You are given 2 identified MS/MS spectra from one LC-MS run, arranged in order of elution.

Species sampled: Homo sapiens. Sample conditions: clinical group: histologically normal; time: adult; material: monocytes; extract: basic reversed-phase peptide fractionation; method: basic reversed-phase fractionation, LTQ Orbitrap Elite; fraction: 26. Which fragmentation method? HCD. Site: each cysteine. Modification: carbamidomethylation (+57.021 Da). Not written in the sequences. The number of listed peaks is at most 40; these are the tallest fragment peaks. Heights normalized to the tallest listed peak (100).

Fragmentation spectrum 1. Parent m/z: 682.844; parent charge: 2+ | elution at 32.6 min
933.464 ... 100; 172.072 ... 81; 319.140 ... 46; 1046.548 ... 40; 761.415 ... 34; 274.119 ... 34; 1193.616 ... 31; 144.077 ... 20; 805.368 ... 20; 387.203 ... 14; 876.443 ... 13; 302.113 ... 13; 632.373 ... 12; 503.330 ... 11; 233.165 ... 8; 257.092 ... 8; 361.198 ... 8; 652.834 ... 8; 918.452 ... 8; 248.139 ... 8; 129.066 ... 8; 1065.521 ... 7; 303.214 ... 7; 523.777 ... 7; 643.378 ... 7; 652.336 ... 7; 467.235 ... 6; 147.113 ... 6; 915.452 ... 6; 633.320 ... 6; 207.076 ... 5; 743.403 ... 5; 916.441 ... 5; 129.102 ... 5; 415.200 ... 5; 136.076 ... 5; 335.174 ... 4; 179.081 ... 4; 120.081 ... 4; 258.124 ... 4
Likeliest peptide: (carb)-QFLGDEETVRK
Match confidence: very strong
Calculated monoisotopic mass: 1363.6732 Da
Explained intensity: 73%
Neutral mass: 1363.673 Da
Assignments:
933.464 ... 100 (y8); 172.072 ... 81 (b1); 319.140 ... 46 (b2); 1046.548 ... 40 (y9); 761.415 ... 34 (y6); 274.119 ... 34 (?); 1193.616 ... 31 (y10); 144.077 ... 20 (a1); 805.368 ... 20 (?); 387.203 ... 14 (?); 876.443 ... 13 (y7); 302.113 ... 13 (b2-17); 632.373 ... 12 (y5); 503.330 ... 11 (y4); 233.165 ... 8 (?); 257.092 ... 8 (?); 361.198 ... 8 (?); 652.834 ... 8 (?); 918.452 ... 8 (?); 248.139 ... 8 (?); 129.066 ... 8 (?); 1065.521 ... 7 (?); 303.214 ... 7 (y2); 523.777 ... 7 (y9^2+); 643.378 ... 7 (?); 652.336 ... 7 (?); 467.235 ... 6 (y8^2+); 147.113 ... 6 (y1); 915.452 ... 6 (y8-18); 633.320 ... 6 (?); 207.076 ... 5 (?); 743.403 ... 5 (y6-18); 916.441 ... 5 (y8-17); 129.102 ... 5 (y1-18); 415.200 ... 5 (b3-17); 136.076 ... 5 (?); 335.174 ... 4 (?); 179.081 ... 4 (?); 120.081 ... 4 (imm F); 258.124 ... 4 (?)

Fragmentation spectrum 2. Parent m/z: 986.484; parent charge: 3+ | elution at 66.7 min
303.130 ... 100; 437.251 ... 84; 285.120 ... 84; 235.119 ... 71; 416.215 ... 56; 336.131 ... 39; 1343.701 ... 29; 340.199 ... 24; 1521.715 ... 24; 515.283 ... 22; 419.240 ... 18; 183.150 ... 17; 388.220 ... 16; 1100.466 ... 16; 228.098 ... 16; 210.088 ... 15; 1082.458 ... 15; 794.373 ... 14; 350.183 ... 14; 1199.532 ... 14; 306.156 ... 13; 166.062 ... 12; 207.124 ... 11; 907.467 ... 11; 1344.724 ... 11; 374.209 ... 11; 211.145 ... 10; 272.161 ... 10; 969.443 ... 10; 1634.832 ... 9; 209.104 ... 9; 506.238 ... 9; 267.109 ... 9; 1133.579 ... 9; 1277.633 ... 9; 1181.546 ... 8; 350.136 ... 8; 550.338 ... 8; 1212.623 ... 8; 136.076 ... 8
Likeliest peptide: (carb)-TTGIVMDSGDGVTHTVPIYEGYALPHAI
Match confidence: strong
Calculated monoisotopic mass: 2956.4277 Da
Explained intensity: 71%
Neutral mass: 2956.430 Da
Assignments:
303.130 ... 100 (b3); 437.251 ... 84 (y4); 285.120 ... 84 (b3-18); 235.119 ... 71 (int(PH)); 416.215 ... 56 (b4); 336.131 ... 39 (?); 1343.701 ... 29 (y12); 340.199 ... 24 (y3); 1521.715 ... 24 (?); 515.283 ... 22 (b5); 419.240 ... 18 (y4-18); 183.150 ... 17 (int(PI-28)); 388.220 ... 16 (a4); 1100.466 ... 16 (?); 228.098 ... 16 (b2-18); 210.088 ... 15 (?); 1082.458 ... 15 (?); 794.373 ... 14 (?); 350.183 ... 14 (?); 1199.532 ... 14 (?); 306.156 ... 13 (int(PHA)); 166.062 ... 12 (?); 207.124 ... 11 (int(PH-28)); 907.467 ... 11 (?); 1344.724 ... 11 (?); 374.209 ... 11 (int(PIY)); 211.145 ... 10 (int(PI)); 272.161 ... 10 (int(TGI)); 969.443 ... 10 (?); 1634.832 ... 9 (?); 209.104 ... 9 (int(HA)); 506.238 ... 9 (?); 267.109 ... 9 (?); 1133.579 ... 9 (?); 1277.633 ... 9 (?); 1181.546 ... 8 (?); 350.136 ... 8 (int(YEG)); 550.338 ... 8 (y5); 1212.623 ... 8 (?); 136.076 ... 8 (imm Y)